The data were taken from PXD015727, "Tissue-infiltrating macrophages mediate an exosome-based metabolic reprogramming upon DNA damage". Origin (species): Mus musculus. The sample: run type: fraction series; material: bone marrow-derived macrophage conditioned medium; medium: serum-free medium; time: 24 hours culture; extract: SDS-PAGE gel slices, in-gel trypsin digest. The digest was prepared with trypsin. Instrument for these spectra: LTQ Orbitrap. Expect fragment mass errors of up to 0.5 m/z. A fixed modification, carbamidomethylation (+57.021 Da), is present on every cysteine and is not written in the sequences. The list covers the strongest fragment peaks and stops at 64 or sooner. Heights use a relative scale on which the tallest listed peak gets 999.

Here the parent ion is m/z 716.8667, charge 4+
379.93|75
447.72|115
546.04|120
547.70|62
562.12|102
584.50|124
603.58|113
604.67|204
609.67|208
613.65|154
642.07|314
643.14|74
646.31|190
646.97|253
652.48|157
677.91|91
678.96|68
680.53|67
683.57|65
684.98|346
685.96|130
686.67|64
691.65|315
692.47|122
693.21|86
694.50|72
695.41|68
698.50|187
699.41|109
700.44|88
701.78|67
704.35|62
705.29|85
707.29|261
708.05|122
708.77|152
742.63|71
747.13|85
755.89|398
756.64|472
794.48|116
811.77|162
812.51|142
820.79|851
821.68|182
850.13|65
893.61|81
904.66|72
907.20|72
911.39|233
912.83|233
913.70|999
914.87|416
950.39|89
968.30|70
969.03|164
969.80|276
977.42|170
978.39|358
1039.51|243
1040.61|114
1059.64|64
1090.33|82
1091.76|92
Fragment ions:
  584.50 y5
  562.12 y9++
  642.07 y10++
  691.65 y11++
  755.89 y12++
  820.79 y13++
  913.70 y14++
  977.42 y15++
  684.98 y16+++
  812.51 b7
  911.39 b8
  1039.51 b9
  613.65 b10++
  677.91 b11++
  742.63 b12++
  950.39 b15++
  1091.76 b17++
  904.66 y14-H2O++
  794.48 b7-H2O
  1040.61 b9 13C
Best hit: EIRPNTTVQWEEVCRPWVSGHRK - 99%
Theoretical neutral mass: 2863.4300 Da
Matched intensity: 45%
Cleavages seen: 11 of 22
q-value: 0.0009
Protein's organism: Mus musculus
Measured neutral mass: 2863.438 Da